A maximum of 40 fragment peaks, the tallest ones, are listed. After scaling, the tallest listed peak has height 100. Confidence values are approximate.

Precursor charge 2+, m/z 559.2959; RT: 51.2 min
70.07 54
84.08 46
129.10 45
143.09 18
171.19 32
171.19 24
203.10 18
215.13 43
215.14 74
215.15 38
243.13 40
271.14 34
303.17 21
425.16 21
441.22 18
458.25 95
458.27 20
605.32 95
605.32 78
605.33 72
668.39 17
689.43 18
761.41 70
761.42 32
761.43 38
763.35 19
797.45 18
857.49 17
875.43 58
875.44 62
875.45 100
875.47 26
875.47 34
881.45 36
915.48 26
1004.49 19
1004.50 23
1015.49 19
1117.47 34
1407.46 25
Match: LENGVFPRW (confidence 99%)
Modified residues: none
Molecular formula: C53H76N14O13
Theoretical neutral mass: 1116.5716 Da
Mass error: +5.0 ppm
Backbone bonds with an ion: 5 of 8
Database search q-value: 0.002
Protein: Folliculin-interacting protein 1 (FNIP1, Q8TF40)
Location: 297-305
Taxon: Homo sapiens
Order not shown by the fragments: G4-V5, P7-W9
Assignments:
70.07 54 unassigned
84.08 46 unassigned
129.10 45 unassigned
143.09 18 unassigned
171.19 32 unassigned
171.19 24 unassigned
203.10 18 unassigned
215.13 43 unassigned
215.14 74 a2
215.15 38 unassigned
243.13 40 b2
271.14 34 int(NGV)
303.17 21 y4++
425.16 21 unassigned
441.22 18 y3-NH3
458.25 95 y3
458.27 20 unassigned
605.32 95 y4
605.32 78 unassigned
605.33 72 unassigned
668.39 17 unassigned
689.43 18 unassigned
761.41 70 y6
761.42 32 unassigned
761.43 38 unassigned
763.35 19 unassigned
797.45 18 unassigned
857.49 17 unassigned
875.43 58 unassigned
875.44 62 unassigned
875.45 100 y7
875.47 26 unassigned
875.47 34 unassigned
881.45 36 unassigned
915.48 26 unassigned
1004.49 19 unassigned
1004.50 23 y8
1015.49 19 unassigned
1117.47 34 unassigned
1407.46 25 unassigned

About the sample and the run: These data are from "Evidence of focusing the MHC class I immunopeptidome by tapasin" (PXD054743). The sample analysed here came from Homo sapiens. Conditions of this sample: strain: LCL 721.220; material: B-lymphoblast cell line; genotype: HLA-B*44:02 with tapasin; extract: MHC class I immunoaffinity purified peptides, acid eluted; fraction: 5. The peptides were analyzed without enzymatic digestion. Mass spectrometer used: TripleTOF 5600.